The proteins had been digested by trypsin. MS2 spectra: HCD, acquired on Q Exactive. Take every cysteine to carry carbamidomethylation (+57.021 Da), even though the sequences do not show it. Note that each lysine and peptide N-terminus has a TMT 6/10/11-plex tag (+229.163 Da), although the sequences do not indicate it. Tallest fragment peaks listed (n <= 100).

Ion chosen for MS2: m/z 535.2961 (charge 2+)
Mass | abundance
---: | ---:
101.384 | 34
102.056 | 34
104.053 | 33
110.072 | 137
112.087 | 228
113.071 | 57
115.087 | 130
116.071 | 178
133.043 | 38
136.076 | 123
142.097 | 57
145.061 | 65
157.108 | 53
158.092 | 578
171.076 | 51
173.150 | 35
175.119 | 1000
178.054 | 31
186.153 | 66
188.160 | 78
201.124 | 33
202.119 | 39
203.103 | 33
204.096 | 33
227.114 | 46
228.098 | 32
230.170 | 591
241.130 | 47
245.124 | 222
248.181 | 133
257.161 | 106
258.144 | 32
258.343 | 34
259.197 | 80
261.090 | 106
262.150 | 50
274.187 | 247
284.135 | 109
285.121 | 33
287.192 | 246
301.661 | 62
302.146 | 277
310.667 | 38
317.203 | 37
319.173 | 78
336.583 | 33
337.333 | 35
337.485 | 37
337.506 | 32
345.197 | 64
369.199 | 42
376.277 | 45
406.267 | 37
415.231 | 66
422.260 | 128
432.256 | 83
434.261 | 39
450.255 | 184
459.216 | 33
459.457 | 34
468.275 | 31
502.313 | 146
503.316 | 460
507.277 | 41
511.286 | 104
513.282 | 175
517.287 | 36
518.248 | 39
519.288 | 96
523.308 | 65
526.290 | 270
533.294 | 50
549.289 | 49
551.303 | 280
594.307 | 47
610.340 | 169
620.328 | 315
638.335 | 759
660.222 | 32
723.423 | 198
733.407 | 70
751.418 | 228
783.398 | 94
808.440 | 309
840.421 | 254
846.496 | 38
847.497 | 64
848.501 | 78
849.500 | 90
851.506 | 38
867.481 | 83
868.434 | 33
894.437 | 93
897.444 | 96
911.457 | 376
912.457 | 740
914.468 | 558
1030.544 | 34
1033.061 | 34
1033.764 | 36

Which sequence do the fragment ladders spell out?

Precursor m/z = 535.2961, charge = 2+, neutral mass = 1068.578 Da.

y ladder from the C-terminus, baseline water + proton = 19.018:
y1 175.119: +156.101 = R
y2 262.150: +87.031 = S
y3 319.173: +57.023 = G
y4 432.256: +113.083 = L/I
y5 519.288: +87.032 = S
y7 783.398: +264.110 = a gap that fits T + Y (order open)
Last y ion to MH+: 286.19 = G with the terminal +229.16

With a proton (1.007) as the starting point, the b ladder from the N-terminus reads:
b1 287.192: +286.185 = G with the terminal +229.16
b2 450.255: +163.063 = Y
b3 551.303: +101.048 = T
b4 638.335: +87.032 = S
b5 751.418: +113.083 = L/I
b6 808.440: +57.022 = G
Gap between the last b ion and the whole peptide (MH+, less water): 243.13 = a gap that fits R + S (order open)

The matched sequence, GYTSLGSR, has a theoretical mass of 1068.577 Da. Caveat: nothing in these steps tells L from I.

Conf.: near certain
Peak labels:
175.119 y1 +R
262.150 y2 +S
319.173 y3 +G
432.256 y4 +L
519.288 y5 +S
783.398 y7 +YT
287.192 b1 +G
450.255 b2 +Y
551.303 b3 +T
638.335 b4 +S
751.418 b5 +L
808.440 b6 +G
157.108 y1-H2O
158.092 y1-NH3
245.124 y2-NH3
302.146 y3-NH3
415.231 y4-NH3
533.294 b3-H2O
733.407 b5-H2O
259.197 a1
422.260 a2
523.308 a3
610.340 a4
723.423 a5
526.290 precursor-H2O++
145.061 GS internal
201.124 SL internal
258.144 SLG internal
112.087 R-NH3 immonium
136.076 Y immonium
230.170 whole tag